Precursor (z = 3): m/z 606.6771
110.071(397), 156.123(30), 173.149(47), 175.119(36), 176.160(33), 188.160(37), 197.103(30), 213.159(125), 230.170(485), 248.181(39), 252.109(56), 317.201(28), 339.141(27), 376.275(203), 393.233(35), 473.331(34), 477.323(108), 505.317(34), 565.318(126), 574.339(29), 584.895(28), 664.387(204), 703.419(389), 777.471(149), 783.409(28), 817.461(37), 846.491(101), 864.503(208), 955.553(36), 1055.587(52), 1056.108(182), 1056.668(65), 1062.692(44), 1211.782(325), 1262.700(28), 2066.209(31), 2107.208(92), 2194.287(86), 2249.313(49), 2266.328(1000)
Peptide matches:
1. (+229.16)-YATVISHNPETK(+229.16), near certain, 99%
Mods: a TMT 6/10/11-plex tag on the N-terminus and a TMT 6/10/11-plex tag on K12; Molecular formula: C76[13C]8H134N18[15N]2O24; Calculated monoisotopic mass: 1817.0089 Da; Mass error: +0.3 ppm; Share of listed intensity explained: 49%; Bond coverage: 9 of 11; Neutral mass: 1817.009 Da; Stretches of unproven order: A2-T3, P9-E10
Interpreted peaks: 110.071 imm H, 230.170 whole tag, 339.141 int SHN, 376.275 y1, 393.233 b1, 477.323 y2, 565.318 b3, 664.387 b4, 703.419 y4, 777.471 b5, 817.461 y5, 846.491 b6-H2O, 864.503 b6

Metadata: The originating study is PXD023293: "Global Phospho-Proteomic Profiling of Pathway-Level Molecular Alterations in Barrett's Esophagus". Sample from Homo sapiens. Recorded for this sample: material: esophageal biopsy; multiplexed: Barrett's esophagus, paired adjacent normal and non-Barrett's control biopsies. The digesting enzyme was trypsin. Instrument | Q Exactive HF-X. Note that fragments of known charge are reported as if singly charged.